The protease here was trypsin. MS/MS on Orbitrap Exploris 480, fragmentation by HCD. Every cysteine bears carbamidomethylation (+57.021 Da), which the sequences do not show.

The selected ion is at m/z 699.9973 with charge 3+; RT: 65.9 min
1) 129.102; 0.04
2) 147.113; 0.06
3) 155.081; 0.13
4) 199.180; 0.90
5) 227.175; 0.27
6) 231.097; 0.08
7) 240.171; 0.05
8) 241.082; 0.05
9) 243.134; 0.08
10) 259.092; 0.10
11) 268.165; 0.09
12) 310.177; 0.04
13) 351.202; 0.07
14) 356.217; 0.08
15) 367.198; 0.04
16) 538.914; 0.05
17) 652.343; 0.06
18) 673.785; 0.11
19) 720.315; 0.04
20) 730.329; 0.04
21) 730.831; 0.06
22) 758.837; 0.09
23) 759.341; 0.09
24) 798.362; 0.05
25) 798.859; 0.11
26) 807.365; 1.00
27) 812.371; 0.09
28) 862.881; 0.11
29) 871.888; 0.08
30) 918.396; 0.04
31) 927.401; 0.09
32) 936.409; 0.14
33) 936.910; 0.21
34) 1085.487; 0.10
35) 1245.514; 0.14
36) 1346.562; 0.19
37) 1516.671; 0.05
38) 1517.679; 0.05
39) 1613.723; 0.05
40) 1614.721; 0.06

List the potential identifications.
LIEEPGLTCCICREGYK - confident

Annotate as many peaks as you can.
{"y1 +K": 147.113, "y2 +Y": 310.177, "y3 +G": 367.198, "y5 +RE": 652.343, "y6 +C": 812.371, "y8 +CI": 1085.487, "y9 +C": 1245.514, "y10 +T": 1346.562, "y10^2+": 673.785, "y11^2+ +L": 730.329, "y12 +G": 1516.671, "y12^2+": 758.837, "y13 +P": 1613.723, "y13^2+": 807.365, "y14^2+ +E": 871.888, "y15^2+ +E": 936.409, "b2 +LI": 227.175, "b3 +E": 356.217, "y1-H2O": 129.102, "y13-H2O^2+": 798.362, "y13-NH3^2+": 798.859, "y14-H2O^2+": 862.881, "y15-H2O^2+": 927.401, "a2": 199.180, "PG internal": 155.081, "EE-CO internal": 231.097, "EE-H2O internal": 241.082, "IE internal": 243.134, "EE internal": 259.092, "PGL internal": 268.165, "y11^2+ M+1": 730.831, "y12^2+ M+1": 759.341, "y15^2+ M+1": 936.910, "y12 M+1": 1517.679, "y13 M+1": 1614.721}

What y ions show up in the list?
y1, y2, y3, y5, y6, y8, y9, y10, y11, y12, y13, y14 and y15.

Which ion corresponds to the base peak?
Ion y13^2+ is the peak at m/z 807.365: the last 13 residues (PGLTCCICREGYK), charge 2+.

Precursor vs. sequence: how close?
The m/z should be 699.9970 in theory, so the error is +0.4 ppm.

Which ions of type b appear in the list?
b2 and b3.